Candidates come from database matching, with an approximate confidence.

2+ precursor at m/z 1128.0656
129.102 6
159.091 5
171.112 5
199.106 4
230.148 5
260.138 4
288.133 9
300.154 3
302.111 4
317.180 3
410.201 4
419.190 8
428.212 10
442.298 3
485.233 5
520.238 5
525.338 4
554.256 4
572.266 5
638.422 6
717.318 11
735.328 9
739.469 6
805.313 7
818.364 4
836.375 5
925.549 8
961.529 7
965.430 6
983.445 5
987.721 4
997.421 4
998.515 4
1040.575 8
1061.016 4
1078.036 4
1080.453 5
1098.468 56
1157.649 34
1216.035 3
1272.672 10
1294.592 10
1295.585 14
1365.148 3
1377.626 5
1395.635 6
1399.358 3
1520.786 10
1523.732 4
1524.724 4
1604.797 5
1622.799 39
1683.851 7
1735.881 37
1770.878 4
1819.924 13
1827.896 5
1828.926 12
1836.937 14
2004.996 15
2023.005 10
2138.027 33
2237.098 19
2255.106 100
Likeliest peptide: TPTQGSYTFDPVTKVLTWDV (more likely than not, 75%); else PTTQGSYTFDPVTKVLTWDV (less likely, 25%)
Labelled peaks for the leading candidate: y3 = 419.190, y4 = 520.238, y8 = 961.529, y10 = 1157.649, y11 = 1272.672, y13 = 1520.786, y14 = 1683.851, y15 = 1770.878, y16 = 1827.896, b2 = 199.106, b3 = 300.154, b4 = 428.212, b5 = 485.233, b6 = 572.266, b7 = 735.328, b8 = 836.375, b9 = 983.445, b10 = 1098.468, b12 = 1294.592, b13 = 1395.635, b14 = 1523.732, b15 = 1622.799, b16 = 1735.881, b17 = 1836.937, b18 = 2023.005, b19 = 2138.027, b4-18 = 410.201, b6-18 = 554.256, b7-18 = 717.318, b8-18 = 818.364, b9-18 = 965.430, b10-18 = 1080.453, b13-18 = 1377.626, b15-18 = 1604.797, b18-18 = 2004.996, b19-17^2 = 1061.016, a2 = 171.112, precursor = 2255.106, int(TK) = 230.148, int(TW-28) = 260.138, int(TW) = 288.133, int(WD) = 302.111, int(TKVL) = 442.298, int(PVTKV) = 525.338, int(PVTKVL) = 638.422, imm W = 159.091, b12+i = 1295.585, b14+i = 1524.724

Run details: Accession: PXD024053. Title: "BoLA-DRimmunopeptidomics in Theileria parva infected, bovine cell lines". Sample organism: Bos taurus. The peptides went into the measurement without being digested by a protease.